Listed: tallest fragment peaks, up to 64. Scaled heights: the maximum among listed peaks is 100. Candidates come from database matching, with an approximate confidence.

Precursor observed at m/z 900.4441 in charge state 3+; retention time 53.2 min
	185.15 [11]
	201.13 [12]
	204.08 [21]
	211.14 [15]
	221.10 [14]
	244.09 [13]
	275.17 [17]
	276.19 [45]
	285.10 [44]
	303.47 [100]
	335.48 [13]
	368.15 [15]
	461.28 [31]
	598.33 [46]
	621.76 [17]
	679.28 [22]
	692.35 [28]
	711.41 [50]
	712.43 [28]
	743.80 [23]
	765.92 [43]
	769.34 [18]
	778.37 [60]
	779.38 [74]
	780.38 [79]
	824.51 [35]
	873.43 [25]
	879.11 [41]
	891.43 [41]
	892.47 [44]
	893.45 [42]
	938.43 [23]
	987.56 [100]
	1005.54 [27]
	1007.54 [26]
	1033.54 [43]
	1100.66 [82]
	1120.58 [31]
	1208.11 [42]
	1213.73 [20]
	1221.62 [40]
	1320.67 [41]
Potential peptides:
1. HM[Oxidation]VGNDASGNKDDEILYILHSVGAK, 90%
Elemental formula: C115H183N33O40S
Calculated mass: 2698.3021 Da
Precursor mass error: +3.1 ppm
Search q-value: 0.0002
Precursor neutral mass: 2698.310 Da
Stretches of unproven order: H1-M2, V3-D12, S21-V22, G23-K25
Fragment matches: 275.17 [y3], 461.28 [y5], 598.33 [y6], 711.41 [y7], 824.51 [y8], 987.56 [y9], 1100.66 [y10], 1213.73 [y11], 1208.11 [y23++], 285.10 [b2], 621.76 [b12++], 679.28 [b13++], 743.80 [b14++], 938.43 [b17++], 201.13 [y2-NH3], 221.10 [b2-CH4SO], 879.11 [p-CH4SO+++]

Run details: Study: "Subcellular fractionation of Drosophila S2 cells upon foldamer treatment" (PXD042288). Sample species: Drosophila melanogaster. Sample details: material: cultured cells; medium: Schneider's Drosophila medium; time: 48 h. Protein cleavage by trypsin. Fragmentation: HCD; instrument: Q Exactive HF.